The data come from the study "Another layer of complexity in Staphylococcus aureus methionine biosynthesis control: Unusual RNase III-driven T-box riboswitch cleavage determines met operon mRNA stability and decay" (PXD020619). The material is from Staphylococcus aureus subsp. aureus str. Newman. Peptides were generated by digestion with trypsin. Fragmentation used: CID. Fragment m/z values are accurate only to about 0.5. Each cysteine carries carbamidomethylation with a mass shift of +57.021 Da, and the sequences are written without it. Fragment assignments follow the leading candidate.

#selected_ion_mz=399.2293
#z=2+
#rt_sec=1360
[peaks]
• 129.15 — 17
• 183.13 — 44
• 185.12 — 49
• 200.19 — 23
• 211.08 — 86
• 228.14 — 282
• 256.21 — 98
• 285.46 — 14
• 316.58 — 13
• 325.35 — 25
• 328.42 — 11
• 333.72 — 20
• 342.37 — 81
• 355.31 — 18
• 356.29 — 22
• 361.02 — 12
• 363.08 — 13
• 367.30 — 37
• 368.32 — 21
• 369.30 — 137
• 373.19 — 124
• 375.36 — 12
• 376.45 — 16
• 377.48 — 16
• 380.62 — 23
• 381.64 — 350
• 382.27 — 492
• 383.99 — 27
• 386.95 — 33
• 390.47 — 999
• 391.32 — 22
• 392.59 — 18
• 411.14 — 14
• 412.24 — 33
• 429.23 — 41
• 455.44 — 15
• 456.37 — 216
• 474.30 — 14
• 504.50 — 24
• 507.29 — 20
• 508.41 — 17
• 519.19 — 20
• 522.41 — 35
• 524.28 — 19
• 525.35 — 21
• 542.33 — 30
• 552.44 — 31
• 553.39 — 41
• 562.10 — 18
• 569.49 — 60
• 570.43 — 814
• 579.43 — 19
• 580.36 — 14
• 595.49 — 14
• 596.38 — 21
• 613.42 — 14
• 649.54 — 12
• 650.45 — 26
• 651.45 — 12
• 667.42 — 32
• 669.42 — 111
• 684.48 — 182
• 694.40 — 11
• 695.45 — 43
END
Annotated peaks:
m/z 185.12: y1
m/z 200.19: a2
m/z 211.08: b2-NH3
m/z 228.14: b2
m/z 256.21: y2
m/z 342.37: b3
m/z 369.30: y3
m/z 390.47: parent-H2O++
m/z 412.24: b4-NH3
m/z 429.23: b4
m/z 456.37: y4
m/z 525.35: b5-NH3
m/z 542.33: b5
m/z 552.44: y5-H2O
m/z 553.39: y5-NH3
m/z 570.43: y5
m/z 596.38: b6-NH3
m/z 667.42: y6-NH3
m/z 684.48: y6
Peptide candidates:
#1 LNNSLAR[+10.0083]: confident, 99%
Modified residues: a heavy SILAC label on R7
Elemental formula: C26[13C]6H58N8[15N]4O11
Calculated mass: 796.4431 Da
Precursor error: +1.2 ppm
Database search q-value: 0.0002
Order not shown by the fragments: none